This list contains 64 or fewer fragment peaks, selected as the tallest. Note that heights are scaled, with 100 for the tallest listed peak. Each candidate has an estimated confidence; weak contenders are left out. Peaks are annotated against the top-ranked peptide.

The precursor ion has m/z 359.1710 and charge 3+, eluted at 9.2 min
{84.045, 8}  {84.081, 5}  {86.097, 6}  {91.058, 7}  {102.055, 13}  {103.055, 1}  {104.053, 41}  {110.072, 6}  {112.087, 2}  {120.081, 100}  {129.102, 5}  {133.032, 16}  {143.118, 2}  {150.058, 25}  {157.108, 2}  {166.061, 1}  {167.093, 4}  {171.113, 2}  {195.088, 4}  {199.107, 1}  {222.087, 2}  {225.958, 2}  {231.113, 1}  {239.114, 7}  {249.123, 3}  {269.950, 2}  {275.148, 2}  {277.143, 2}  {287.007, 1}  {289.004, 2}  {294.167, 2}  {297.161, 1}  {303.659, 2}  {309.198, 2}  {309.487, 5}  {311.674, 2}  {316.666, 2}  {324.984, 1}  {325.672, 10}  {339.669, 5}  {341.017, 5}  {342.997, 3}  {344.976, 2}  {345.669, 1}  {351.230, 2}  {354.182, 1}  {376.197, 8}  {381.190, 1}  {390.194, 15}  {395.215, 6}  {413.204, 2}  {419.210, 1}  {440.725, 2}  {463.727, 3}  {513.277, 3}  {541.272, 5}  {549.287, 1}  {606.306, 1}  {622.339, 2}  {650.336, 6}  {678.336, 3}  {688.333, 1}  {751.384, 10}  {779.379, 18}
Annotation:
  84.05 E-H2O immonium
  102.06 E immonium
  104.05 M immonium
  110.07 H immonium
  112.09 R-NH3 immonium
  120.08 F immonium
  150.06 y1
  171.11 internal PT-CO
  199.11 internal PT
  239.11 b2
  294.17 internal HR
  297.16 b5^2+
  316.67 b6-H2O^2+
  325.67 b6^2+
  381.19 b7-H2O^2+
  390.19 b7^2+
  395.22 b3
  463.73 b8^2+
  622.34 a6
  650.34 b6
  751.38 a7
  779.38 b7
Sequence: THRPTGEFM, 0.99
Modifications: none
Chemical formula: C46H70N14O14S
Matched intensity: 69%
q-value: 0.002
Protein match: HLA class II histocompatibility antigen, DP alpha 1 chain (HLA-DPA1, P20036)
Position in protein: 46-54
Protein's organism: Homo sapiens
Observed mass: 1074.491 Da
Order not fixed by the main ion series: T1-H2, P4-T5

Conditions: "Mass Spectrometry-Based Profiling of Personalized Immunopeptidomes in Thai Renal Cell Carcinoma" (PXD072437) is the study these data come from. The sample is from Homo sapiens. Conditions of this sample: material: kidney tumour tissue; clinical group: renal cell carcinoma; extract: HLA class I immunopeptides (W6/32 immunoprecipitation); fraction: 1. The samples were not digested with a protease. Acquired on Q Exactive HF.